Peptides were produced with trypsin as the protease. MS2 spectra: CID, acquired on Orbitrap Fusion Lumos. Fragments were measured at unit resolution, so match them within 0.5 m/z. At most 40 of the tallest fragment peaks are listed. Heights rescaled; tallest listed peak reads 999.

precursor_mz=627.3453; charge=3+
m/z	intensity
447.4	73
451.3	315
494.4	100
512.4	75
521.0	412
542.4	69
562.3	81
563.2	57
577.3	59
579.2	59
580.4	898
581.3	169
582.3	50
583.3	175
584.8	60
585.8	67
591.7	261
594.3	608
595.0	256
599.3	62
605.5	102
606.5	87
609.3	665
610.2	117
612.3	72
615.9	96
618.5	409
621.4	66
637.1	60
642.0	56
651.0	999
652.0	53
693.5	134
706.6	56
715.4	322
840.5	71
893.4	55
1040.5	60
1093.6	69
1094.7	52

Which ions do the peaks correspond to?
{"451.3": "y1", "580.4": "y2", "693.5": "y3", "840.5": "y4", "494.4": "y5++", "893.4": "b7", "1040.5": "b8", "521.0": "b8++", "651.0": "b10++", "715.4": "b11++", "562.3": "y2-H2O", "642.0": "b10-H2O++", "594.3": "b9++ or b3", "581.3": "y2 M+1"}

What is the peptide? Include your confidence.
[TMTpro]-AAFGNGAM[Oxidation]FIEK[TMTpro]
Conf.: secure
Could also be: nothing close